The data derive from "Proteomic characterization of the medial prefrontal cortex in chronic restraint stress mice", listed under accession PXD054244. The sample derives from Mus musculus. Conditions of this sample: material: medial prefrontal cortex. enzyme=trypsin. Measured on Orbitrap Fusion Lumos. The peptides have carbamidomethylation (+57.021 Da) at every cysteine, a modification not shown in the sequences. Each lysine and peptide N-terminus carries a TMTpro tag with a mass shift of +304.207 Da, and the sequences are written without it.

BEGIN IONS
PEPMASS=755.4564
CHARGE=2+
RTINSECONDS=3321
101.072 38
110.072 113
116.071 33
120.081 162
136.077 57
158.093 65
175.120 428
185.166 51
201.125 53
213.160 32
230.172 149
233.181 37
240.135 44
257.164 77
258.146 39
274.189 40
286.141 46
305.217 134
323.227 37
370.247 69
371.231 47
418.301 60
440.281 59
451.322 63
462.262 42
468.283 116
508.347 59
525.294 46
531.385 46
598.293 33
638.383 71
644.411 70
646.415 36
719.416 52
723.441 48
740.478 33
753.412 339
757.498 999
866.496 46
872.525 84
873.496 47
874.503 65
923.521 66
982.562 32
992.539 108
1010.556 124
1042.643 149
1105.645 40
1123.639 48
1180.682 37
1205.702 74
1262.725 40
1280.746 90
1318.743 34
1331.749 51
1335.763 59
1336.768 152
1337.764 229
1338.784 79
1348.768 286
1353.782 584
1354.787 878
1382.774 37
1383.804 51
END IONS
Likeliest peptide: YGLDLGSLLVR, probability 0.99
Molecular formula: C63[13C]7H117N15[15N]2O19
Precursor error: +6.3 ppm
Bonds covered: 10 of 10
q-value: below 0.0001
Source protein: Regulator of G-protein signaling 12 (Rgs12, Q8CGE9)
Species: Mus musculus
Neutral mass: 1508.898 Da
Assignments:
136.077 immonium Y
158.093 y1-NH3
175.120 y1
185.166 internal LV-CO
201.125 internal SL
213.160 internal LV
240.135 internal LGS-H2O
257.164 y2-NH3
258.146 internal LGS
274.189 y2
286.141 internal GLD
305.217 intact tag
370.247 y3-NH3
371.231 internal LGSL
440.281 a1
468.283 b1
525.294 b2
638.383 b3
644.411 y6
740.478 y7-NH3
753.412 b4
757.498 y7
866.496 b5
872.525 y8
923.521 b6
982.562 a7
992.539 b7-H2O
1010.556 b7
1042.643 y10
1105.645 b8-H2O
1123.639 b8